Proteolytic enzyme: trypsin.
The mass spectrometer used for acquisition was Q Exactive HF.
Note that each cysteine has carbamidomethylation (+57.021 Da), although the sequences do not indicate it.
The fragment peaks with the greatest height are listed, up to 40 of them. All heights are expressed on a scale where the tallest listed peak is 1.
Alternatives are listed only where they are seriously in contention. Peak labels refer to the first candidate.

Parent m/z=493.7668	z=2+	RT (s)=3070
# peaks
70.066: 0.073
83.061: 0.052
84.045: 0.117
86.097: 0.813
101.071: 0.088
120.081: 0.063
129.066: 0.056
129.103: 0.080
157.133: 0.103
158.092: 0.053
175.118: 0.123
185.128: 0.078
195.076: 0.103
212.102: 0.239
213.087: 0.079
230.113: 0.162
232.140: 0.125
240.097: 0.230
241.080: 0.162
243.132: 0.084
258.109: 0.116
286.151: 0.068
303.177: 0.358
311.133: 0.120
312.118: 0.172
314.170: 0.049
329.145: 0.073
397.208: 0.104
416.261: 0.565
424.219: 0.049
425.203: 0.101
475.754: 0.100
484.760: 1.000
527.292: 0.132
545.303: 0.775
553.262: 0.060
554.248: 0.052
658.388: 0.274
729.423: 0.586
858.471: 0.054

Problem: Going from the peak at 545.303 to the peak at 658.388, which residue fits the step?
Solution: The gap equals 113.085 and corresponds to leucine or isoleucine (L/I), which has a residue mass of 113.084.

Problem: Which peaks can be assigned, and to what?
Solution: 175.118 y1+ +R | 232.140 y2+ +G | 303.177 y3+ +A | 416.261 y4+ +I | 545.303 y5+ +E | 658.388 y6+ +L | 729.423 y7+ +A | 858.471 y8+ +E | 258.109 b2+ +QE | 329.145 b3+ +A | 158.092 y1-NH3+ | 286.151 y3-NH3+ | 527.292 y5-H2O+ | 240.097 b2-H2O+ | 241.080 b2-NH3+ | 311.133 b3-H2O+ | 312.118 b3-NH3+ | 424.219 b4-H2O+ | 425.203 b4-NH3+ | 553.262 b5-H2O+ | 554.248 b5-NH3+ | 101.071 a1+ | 230.113 a2+ | 484.760 precursor-H2O++ | 129.066 internal AG | 157.133 internal AL-CO | 185.128 internal AL | 243.132 internal LE | 314.170 internal EAL | 84.045 immonium E-H2O | 86.097 immonium L/I

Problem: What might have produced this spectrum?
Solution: QEALEIAGR - 0.99

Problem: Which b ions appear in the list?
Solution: b2 and b3.